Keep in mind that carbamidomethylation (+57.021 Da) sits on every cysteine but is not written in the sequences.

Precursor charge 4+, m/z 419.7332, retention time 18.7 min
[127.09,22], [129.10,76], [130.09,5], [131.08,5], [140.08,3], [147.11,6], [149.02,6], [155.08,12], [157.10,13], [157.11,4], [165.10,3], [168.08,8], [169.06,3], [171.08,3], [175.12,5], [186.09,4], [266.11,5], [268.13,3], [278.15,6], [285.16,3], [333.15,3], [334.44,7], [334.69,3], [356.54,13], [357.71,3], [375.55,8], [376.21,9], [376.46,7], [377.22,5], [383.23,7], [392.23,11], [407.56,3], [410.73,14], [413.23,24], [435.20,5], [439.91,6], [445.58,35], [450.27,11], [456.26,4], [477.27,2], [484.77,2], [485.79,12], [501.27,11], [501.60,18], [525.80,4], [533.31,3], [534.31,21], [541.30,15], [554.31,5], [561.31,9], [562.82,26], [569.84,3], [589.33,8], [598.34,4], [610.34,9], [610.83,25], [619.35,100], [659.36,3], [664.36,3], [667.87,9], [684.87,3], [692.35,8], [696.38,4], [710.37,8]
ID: GVQGPP[Oxidation]GPAGKP[Oxidation]GRRGR (likely, 75%); else other (long shot, 25%)
Measured neutral mass: 1674.904 Da
Explained peaks:
[127.09,22] <GP-CO internal>, [129.10,76] <a2>, [130.09,5] <y3+++>, [131.08,5] <n/a>, [140.08,3] <n/a>, [147.11,6] <n/a>, [149.02,6] <n/a>, [155.08,12] <GP internal>, [157.10,13] <b2>, [157.11,4] <y1-H2O>, [165.10,3] <n/a>, [168.08,8] <n/a>, [169.06,3] <n/a>, [171.08,3] <P[Oxidation]G internal>, [175.12,5] <y1>, [186.09,4] <QG internal>, [266.11,5] <n/a>, [268.13,3] <b3-NH3>, [278.15,6] <n/a>, [285.16,3] <b3>, [333.15,3] <n/a>, [334.44,7] <n/a>, [334.69,3] <n/a>, [356.54,13] <y10+++>, [357.71,3] <y6++>, [375.55,8] <y11+++>, [376.21,9] <n/a>, [376.46,7] <n/a>, [377.22,5] <n/a>, [383.23,7] <n/a>, [392.23,11] <n/a>, [407.56,3] <n/a>, [410.73,14] <n/a>, [413.23,24] <y12+++>, [435.20,5] <n/a>, [439.91,6] <n/a>, [445.58,35] <y13+++>, [450.27,11] <y8++>, [456.26,4] <n/a>, [477.27,2] <y9-NH3++>, [484.77,2] <n/a>, [485.79,12] <y9++>, [501.27,11] <b16+++>, [501.60,18] <b16+++ isotope>, [525.80,4] <y10-NH3++>, [533.31,3] <n/a>, [534.31,21] <y10++>, [541.30,15] <n/a>, [554.31,5] <y11-NH3++>, [561.31,9] <n/a>, [562.82,26] <y11++>, [569.84,3] <n/a>, [589.33,8] <n/a>, [598.34,4] <n/a>, [610.34,9] <n/a>, [610.83,25] <y12-NH3++>, [619.35,100] <y12++>, [659.36,3] <y13-NH3++>, [664.36,3] <n/a>, [667.87,9] <y13++>, [684.87,3] <n/a>, [692.35,8] <n/a>, [696.38,4] <y14++>, [710.37,8] <n/a>

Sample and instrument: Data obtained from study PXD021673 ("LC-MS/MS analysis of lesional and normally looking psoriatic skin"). Sample source (organism): Homo sapiens. Conditions of this sample: material: healthy skin; clinical group: healthy volunteer. Enzymatic digestion was performed using trypsin. Data were collected with HCD fragmentation on Q Exactive.